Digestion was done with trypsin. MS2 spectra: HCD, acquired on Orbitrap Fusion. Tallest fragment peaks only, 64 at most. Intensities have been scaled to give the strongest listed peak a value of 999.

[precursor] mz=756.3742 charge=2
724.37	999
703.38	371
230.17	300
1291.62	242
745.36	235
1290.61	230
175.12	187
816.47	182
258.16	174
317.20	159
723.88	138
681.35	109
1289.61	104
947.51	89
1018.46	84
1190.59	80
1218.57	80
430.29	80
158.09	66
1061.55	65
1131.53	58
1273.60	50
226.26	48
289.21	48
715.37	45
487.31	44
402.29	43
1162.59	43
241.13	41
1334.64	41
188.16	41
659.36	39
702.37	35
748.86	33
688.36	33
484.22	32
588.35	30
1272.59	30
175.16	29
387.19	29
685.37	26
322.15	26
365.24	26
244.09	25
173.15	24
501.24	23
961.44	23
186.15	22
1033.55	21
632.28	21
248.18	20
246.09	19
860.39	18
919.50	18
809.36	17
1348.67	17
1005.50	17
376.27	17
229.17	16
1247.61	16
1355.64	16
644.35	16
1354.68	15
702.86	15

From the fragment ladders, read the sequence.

Precursor at m/z 756.3742 and 2+, hence neutral mass 1510.734 Da.

y ladder as read from the C-terminus, with water plus a proton (19.018) as the base:
y1 175.12: +156.10 = R
y2 322.15: +147.03 = M(+15.99)
y? 809.36: +487.21 = a gap (residues unknown)
Difference between MH+ and the last y ion: 702.38 = a gap (residues unknown)

With a proton (1.007) as the starting point, the b ladder from the N-terminus reads:
b1 317.20: +316.19 = S with the terminal +229.16
b2 430.29: +113.09 = L/I
b3 487.31: +57.02 = G
b4 588.35: +101.04 = T
b5 703.38: +115.03 = D
b6 816.47: +113.09 = L/I
b7 947.51: +131.04 = M
b8 1061.55: +114.04 = N
b9 1190.59: +129.04 = E
Last b ion to MH+ minus water: 303.14 = possibly M(+15.99) + R (order not shown)

Assigned peptide [TMT6plex]-SLGTDLMNEM[Oxidation]R, theoretical mass 1510.732 Da. The steps do not tell L from I, so the letters chosen there are not shown by the ladders.

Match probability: 99%
Explained peaks:
  158.09 y1-17
  175.12 y1
  230.17 cleaved tag
  258.16 y2-64
  289.21 a1
  317.20 b1
  322.15 y2
  402.29 a2
  430.29 b2
  487.31 b3
  501.24 y4-64
  588.35 b4
  632.28 y5-64
  685.37 b5-18
  703.38 b5
  724.37 parent-64^2
  745.36 y6-64
  809.36 y6
  816.47 b6
  860.39 y7-64
  919.50 a7
  947.51 b7
  961.44 y8-64
  1018.46 y9-64
  1033.55 a8
  1061.55 b8
  1190.59 b9